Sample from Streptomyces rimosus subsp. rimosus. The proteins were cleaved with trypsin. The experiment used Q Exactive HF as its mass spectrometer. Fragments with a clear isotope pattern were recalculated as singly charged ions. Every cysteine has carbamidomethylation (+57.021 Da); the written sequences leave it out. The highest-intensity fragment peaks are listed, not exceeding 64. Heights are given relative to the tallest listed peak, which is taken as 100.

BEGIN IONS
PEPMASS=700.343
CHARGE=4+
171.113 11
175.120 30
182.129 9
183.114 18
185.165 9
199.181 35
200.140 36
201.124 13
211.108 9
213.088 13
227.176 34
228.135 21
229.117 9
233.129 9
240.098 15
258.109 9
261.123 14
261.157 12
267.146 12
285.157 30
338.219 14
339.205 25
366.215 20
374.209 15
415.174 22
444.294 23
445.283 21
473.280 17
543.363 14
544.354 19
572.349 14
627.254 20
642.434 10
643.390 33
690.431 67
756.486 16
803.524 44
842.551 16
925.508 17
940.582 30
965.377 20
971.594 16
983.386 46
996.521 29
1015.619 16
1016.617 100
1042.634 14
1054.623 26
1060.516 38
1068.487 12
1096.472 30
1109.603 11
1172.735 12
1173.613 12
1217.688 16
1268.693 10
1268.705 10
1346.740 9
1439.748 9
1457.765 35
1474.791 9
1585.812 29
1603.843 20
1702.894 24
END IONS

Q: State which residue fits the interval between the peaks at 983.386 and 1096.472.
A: With a residue mass of 113.084, leucine or isoleucine (L/I) matches the gap of 113.086.

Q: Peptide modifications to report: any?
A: No modifications to list.

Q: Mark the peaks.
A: {"175.120": "y1 +R", "444.294": "y4 +GLV", "543.363": "y5 +V", "690.431": "y6 +F", "803.524": "y7 +L", "940.582": "y8 +H", "1054.623": "y9 +N", "1217.688": "y10 +Y", "1346.740": "y11 +E", "1474.791": "y12 +Q", "1603.843": "y13 +E", "1702.894": "y14 +V", "415.174": "b3 +YNH", "627.254": "b5 +PD", "983.386": "b9", "1096.472": "b10 +L", "1457.765": "y12-NH3", "1585.812": "y13-H2O", "965.377": "b9-H2O"}

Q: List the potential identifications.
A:
1. YNHPDPDSGLVEQEYNHLFVGLVR (99%)

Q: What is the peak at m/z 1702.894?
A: That peak, m/z 1702.894, is y14: the last 14 residues (VEQEYNHLFVGLVR), charge 1+.

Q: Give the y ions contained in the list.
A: y1, y4, y5, y6, y7, y8, y9, y10, y11, y12, y13 and y14.

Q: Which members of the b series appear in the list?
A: b3, b5, b9 and b10.

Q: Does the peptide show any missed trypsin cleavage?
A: No.